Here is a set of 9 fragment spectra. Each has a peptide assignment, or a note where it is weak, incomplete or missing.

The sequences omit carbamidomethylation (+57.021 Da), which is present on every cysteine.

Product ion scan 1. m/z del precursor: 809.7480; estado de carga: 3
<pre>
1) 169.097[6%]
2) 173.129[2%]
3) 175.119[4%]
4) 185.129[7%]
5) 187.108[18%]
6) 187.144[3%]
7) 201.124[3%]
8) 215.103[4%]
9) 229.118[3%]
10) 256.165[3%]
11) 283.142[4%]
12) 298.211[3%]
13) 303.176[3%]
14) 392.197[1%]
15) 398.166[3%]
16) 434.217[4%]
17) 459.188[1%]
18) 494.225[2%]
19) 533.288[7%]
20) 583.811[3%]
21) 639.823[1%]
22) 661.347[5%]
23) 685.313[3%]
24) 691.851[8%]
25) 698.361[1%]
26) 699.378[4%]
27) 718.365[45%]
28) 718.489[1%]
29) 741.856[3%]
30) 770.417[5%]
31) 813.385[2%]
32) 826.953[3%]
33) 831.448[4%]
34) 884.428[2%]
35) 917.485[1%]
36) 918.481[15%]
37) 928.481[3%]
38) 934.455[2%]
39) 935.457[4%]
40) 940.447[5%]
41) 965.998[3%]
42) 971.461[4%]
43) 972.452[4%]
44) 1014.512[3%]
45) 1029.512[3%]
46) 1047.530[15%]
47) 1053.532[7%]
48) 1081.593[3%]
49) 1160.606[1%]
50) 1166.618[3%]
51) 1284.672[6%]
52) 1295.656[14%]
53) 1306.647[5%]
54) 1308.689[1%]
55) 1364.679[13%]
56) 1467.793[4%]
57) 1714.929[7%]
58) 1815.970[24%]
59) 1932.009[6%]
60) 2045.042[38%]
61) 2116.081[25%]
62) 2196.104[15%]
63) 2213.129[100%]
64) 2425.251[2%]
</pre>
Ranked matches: {"DVPANDTGLRDLLESIGQVMQR": 0.99}
What each peak is:
y1+ +R	175.119
y2+ +Q	303.176
y3+ +M	434.217
y4+ +V	533.288
y5+ +Q	661.347
y6+ +G	718.365
y7+ +I	831.448
y8+ +S	918.481
y9+ +E	1047.530
y10+ +L	1160.606
y15+	1714.929
y16+ +T	1815.970
y17++ +D	965.998
y18+ +N	2045.042
y19+ +A	2116.081
y20+ +P	2213.129
b2+ +DV	215.103
y9-H2O+	1029.512
y18-NH3++	1014.512
y20-NH3+	2196.104
a2+	187.108
internal PA	169.097
internal SI-CO	173.129
internal SI	201.124
internal DL	229.118
internal PAN	283.142
internal PAND	398.166

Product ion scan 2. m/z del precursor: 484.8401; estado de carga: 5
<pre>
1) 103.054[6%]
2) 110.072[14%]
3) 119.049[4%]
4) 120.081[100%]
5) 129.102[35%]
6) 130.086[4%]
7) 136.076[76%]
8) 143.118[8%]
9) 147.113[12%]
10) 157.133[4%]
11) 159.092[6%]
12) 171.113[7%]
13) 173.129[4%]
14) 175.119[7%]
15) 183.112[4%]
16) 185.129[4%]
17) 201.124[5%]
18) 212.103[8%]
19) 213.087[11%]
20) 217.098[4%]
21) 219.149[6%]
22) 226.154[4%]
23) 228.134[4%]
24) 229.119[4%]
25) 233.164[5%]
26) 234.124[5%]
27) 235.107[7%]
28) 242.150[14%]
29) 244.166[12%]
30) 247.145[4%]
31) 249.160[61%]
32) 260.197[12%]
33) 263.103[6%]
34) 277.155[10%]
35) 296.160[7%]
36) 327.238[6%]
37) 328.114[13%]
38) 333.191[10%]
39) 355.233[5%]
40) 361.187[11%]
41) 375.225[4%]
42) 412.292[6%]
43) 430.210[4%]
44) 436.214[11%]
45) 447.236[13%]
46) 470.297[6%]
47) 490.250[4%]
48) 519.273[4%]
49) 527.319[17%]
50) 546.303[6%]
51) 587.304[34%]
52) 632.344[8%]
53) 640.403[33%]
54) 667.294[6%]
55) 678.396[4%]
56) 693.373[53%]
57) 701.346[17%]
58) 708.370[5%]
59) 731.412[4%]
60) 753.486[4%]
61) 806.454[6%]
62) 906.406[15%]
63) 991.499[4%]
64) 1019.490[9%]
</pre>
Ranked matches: {"NKHEGQPDLFNFDFVEMKPK": 0.90}
What each peak is:
y1+ +K	147.113
y2+ +P	244.166
y5+ +EMK	632.344
y6+ +V	731.412
y11++	701.346
b8+	906.406
b9+ +L	1019.490
y1-H2O+	129.102
y1-NH3+	130.086
y2-H2O+	226.154
y3-NH3+	355.233
a9+	991.499
imm H	110.072
imm F	120.081

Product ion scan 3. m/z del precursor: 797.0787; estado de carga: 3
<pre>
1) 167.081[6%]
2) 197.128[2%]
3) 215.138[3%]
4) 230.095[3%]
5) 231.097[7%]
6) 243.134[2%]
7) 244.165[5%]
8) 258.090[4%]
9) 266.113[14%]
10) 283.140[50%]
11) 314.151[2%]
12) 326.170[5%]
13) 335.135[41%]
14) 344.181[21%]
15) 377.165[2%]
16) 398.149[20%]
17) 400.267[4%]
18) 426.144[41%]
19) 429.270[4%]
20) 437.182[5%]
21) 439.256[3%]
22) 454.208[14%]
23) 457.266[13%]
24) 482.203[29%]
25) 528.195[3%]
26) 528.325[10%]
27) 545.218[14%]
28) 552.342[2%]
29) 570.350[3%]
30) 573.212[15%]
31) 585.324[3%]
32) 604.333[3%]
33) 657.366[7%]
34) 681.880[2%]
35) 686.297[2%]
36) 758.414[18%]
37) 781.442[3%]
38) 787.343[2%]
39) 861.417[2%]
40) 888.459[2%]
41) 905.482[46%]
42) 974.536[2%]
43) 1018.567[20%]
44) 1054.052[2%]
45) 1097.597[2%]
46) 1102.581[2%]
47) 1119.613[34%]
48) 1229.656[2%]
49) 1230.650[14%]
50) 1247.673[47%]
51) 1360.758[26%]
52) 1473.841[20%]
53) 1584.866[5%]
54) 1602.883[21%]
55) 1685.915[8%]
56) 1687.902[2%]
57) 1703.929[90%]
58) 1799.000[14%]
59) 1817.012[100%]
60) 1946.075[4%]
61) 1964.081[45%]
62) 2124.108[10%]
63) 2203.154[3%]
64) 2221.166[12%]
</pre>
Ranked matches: {"(pyro)-QGPCFLTELIQTIFTEQRPK": 0.99}
What each peak is:
y2+ +PK	244.165
y3+ +R	400.267
y4+ +Q	528.325
y5+ +E	657.366
y6+ +T	758.414
y7+ +F	905.482
y8+ +I	1018.567
y9+ +T	1119.613
y10+ +Q	1247.673
y11+ +I	1360.758
y12+ +L	1473.841
y13+ +E	1602.883
y14+ +T	1703.929
y15+ +L	1817.012
y16+ +F	1964.081
y17+ +C	2124.108
y18+ +P	2221.166
b3+ +(pyro)-QGP	266.113
b4+ +C	426.144
b5+ +F	573.212
b6+ +L	686.297
b7+ +T	787.343
y7-NH3+	888.459
y9-NH3+	1102.581
y10-H2O+	1229.656
y10-NH3+	1230.650
y13-H2O+	1584.866
y14-H2O+	1685.915
y15-H2O+	1799.000
y16-H2O+	1946.075
y17-NH3++	1054.052
y18-H2O+	2203.154
a4+	398.149
a5+	545.218
internal LT-H2O	197.128
internal LT	215.138
internal PC-CO	230.095
internal TE	231.097
internal EL	243.134
internal PC	258.090
internal LTE-H2O	326.170
internal LTE	344.181
internal LTEL	457.266

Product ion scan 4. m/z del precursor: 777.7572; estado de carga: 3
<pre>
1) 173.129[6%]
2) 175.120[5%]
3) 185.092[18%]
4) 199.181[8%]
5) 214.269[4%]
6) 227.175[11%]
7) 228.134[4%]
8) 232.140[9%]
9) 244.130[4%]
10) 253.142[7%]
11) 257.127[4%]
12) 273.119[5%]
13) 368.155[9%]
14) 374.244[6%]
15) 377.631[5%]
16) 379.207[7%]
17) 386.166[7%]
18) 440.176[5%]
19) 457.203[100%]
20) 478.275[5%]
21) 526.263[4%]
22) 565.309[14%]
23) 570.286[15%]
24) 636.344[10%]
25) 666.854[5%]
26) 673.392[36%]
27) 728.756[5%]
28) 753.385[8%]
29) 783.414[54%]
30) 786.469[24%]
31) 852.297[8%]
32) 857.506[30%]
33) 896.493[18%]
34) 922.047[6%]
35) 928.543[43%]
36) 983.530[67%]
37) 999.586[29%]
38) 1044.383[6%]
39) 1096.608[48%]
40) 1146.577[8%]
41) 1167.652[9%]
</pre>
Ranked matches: {"ILFAGGTAGMLNWAAAIAQDVLK": 0.90}
What each peak is:
y6+	673.392
y7+ +I	786.469
y8+ +A	857.506
y9+ +A	928.543
y10+ +A	999.586
b2+ +IL	227.175
b3+ +F	374.244
y11-H2O+	1167.652
a2+	199.181

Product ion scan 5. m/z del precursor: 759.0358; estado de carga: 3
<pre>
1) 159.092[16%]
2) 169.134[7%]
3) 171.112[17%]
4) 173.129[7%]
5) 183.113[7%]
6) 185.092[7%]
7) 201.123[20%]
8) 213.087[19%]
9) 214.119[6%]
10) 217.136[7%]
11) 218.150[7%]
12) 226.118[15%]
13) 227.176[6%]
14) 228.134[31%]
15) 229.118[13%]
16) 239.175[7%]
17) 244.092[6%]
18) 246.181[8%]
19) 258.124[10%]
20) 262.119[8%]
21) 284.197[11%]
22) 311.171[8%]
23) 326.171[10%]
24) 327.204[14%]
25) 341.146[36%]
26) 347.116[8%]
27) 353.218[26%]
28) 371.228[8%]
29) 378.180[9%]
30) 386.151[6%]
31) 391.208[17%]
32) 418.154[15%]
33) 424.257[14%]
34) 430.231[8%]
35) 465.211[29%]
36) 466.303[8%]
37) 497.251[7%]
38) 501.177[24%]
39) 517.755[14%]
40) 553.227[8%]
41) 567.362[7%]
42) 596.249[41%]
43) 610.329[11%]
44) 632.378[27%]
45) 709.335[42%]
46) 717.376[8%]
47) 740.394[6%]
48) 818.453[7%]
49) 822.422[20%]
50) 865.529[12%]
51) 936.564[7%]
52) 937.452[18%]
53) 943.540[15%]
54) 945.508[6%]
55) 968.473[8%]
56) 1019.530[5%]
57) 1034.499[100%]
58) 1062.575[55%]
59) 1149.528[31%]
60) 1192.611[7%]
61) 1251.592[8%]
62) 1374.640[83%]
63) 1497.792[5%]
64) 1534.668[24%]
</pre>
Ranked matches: {"GILSIAWCPQDPDLLMSCAK": 0.99}
What each peak is:
y2+ +AK	218.150
y3+ +C	378.180
y4+ +S	465.211
y5+ +M	596.249
y6+ +L	709.335
y7+ +L	822.422
y8+ +D	937.452
y9+ +P	1034.499
y9++	517.755
y10+ +D	1149.528
y12+ +PQ	1374.640
y13+ +C	1534.668
b2+ +GI	171.112
b3+ +L	284.197
b4+ +S	371.228
y2-NH3+	201.123
b4-H2O+	353.218
b5-H2O+	466.303
internal DP-CO	185.092
internal DP	213.087
internal PQ	226.118
internal IL	227.176
internal DL	229.118
internal QD	244.092
internal AW	258.124
internal PDL	326.171
internal PQD	341.146
internal WC	347.116
internal CPQ	386.151
internal AWC	418.154
internal CPQD	501.177
internal PQDPD	553.227
imm W	159.092

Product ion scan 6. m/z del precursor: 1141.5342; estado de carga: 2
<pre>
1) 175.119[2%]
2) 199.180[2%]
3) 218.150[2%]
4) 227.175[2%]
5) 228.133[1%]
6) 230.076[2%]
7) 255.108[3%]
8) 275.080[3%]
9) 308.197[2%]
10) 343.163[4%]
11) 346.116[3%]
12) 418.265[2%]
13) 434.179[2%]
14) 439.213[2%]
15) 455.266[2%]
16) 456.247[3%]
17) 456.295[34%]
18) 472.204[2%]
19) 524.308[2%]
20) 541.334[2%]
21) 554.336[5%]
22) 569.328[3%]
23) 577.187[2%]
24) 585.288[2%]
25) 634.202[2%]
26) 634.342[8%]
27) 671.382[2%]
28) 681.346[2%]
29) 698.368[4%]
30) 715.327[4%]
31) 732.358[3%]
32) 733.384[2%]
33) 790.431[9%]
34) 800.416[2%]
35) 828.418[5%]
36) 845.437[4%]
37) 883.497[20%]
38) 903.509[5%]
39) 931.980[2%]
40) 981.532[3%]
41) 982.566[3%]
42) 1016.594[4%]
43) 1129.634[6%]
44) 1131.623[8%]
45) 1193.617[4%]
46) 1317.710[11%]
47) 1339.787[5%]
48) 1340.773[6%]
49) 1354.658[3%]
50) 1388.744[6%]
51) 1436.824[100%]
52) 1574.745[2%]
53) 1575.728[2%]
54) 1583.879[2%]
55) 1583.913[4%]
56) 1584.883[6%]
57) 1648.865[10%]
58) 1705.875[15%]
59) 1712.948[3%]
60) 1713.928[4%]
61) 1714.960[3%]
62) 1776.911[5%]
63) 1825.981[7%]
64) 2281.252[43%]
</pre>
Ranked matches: {"GGCACAGPYAWDLLGVSESLAK": 0.99}
What each peak is:
y2+ +AK	218.150
y4+ +SL	418.265
y6+ +SE	634.342
y8+ +GV	790.431
y9+ +L	903.509
y10+ +L	1016.594
y11+ +D	1131.623
y12+ +W	1317.710
y13+ +A	1388.744
y15+ +PY	1648.865
y16+ +G	1705.875
y17+ +A	1776.911
b3+ +GGC	275.080
b4+ +A	346.116
b6+ +CA	577.187
b7+ +G	634.202

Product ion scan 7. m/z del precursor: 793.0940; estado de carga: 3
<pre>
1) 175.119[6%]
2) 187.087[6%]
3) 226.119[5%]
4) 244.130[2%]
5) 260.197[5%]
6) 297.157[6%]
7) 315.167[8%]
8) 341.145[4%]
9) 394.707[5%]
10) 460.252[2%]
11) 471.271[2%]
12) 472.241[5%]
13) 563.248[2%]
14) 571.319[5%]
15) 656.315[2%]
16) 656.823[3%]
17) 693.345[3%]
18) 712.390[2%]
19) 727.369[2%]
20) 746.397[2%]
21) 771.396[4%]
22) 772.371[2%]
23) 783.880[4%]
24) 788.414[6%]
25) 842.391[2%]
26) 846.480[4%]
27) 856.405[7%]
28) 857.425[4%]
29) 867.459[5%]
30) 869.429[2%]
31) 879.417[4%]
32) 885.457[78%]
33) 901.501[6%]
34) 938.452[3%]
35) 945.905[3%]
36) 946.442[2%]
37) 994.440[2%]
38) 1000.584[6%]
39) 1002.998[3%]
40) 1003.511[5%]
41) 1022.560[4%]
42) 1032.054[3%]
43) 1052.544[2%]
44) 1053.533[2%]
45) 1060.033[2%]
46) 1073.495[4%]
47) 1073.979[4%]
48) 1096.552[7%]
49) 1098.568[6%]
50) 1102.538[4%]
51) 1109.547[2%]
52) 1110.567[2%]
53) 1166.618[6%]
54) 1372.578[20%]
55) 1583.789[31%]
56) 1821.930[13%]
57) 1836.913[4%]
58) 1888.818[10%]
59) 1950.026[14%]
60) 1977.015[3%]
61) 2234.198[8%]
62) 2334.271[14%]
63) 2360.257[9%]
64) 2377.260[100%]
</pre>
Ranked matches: {"QILLGPSAASGGGGIGGVPPGYPAGAR": 0.60}
What each peak is:
y1+ +R	175.119
y5+	471.271
y8+ +PGY	788.414
y8++	394.707
y9+ +P	885.457
y12+ +GGV	1098.568
b14+	1166.618
y21-H2O++	869.429
y24-NH3++	1003.511
p+	2377.260
internal PAG	226.119
internal PAGA	297.157

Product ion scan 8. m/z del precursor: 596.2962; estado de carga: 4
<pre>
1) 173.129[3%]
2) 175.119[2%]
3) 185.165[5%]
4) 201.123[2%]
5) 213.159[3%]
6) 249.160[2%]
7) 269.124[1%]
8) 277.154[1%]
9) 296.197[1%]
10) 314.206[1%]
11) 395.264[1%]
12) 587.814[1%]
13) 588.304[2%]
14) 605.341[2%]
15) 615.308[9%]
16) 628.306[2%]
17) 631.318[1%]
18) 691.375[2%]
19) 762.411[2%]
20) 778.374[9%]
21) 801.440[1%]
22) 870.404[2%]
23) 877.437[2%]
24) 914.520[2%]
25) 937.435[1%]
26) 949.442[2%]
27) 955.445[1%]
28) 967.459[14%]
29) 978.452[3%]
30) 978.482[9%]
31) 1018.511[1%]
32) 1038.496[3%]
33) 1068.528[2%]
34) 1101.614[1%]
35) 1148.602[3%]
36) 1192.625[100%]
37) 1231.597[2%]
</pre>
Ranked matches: {"LSQSDHVSTIYIAPGNAGTEGHK": 0.90}
What each peak is:
y6+	628.306
y9+ +GNA	870.404
y10+ +P	967.459
y11+ +A	1038.496
b2+ +LS	201.123
b9+	955.445
b10+ +I	1068.528
b11+ +Y	1231.597
y10-H2O+	949.442
b9-H2O+	937.435
a2+	173.129

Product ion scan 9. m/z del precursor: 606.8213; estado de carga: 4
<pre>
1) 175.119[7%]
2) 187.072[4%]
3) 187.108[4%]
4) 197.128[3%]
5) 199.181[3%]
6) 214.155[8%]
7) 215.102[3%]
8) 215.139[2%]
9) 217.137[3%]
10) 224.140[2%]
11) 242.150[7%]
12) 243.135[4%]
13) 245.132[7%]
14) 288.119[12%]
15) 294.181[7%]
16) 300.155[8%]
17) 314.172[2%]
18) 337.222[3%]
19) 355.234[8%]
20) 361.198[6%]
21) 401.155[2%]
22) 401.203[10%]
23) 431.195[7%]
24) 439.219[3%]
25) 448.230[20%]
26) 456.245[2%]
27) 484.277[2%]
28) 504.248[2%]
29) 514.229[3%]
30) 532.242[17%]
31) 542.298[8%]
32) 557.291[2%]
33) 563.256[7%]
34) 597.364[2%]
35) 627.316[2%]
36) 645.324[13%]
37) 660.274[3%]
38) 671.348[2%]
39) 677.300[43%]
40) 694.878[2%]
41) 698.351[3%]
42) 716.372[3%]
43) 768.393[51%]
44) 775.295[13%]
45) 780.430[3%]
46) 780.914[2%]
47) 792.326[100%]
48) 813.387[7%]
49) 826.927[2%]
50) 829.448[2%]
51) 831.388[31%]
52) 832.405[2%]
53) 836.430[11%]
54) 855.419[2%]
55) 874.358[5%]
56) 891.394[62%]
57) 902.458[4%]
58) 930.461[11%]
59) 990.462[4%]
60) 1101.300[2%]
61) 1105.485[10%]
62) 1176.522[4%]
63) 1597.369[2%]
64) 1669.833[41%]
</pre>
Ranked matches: {"QLIIEASPMRLPGYSPETFFK": 0.90}
What each peak is:
y2+ +FK	294.181
y4+ +TF	542.298
y5+ +E	671.348
y6+ +P	768.393
y7+ +S	855.419
y14+	1669.833
y14+++	557.291
b2+ +QL	242.150
b3+ +I	355.234
b5+ +IE	597.364
y14-NH3++	826.927
b2-H2O+	224.140
b3-H2O+	337.222
b13-H2O++	694.878
a2+	214.155
internal EAS	288.119
internal IEA	314.172
internal IEAS	401.203

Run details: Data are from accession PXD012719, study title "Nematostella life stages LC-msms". The specimen is from Nematostella vectensis. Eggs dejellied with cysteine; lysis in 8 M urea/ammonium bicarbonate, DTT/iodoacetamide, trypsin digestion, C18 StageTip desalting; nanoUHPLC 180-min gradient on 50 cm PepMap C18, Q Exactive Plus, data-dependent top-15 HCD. Protease used: trypsin. Peaks come from MaxQuant's processed lists, in which most multiply charged fragments are given as 1+.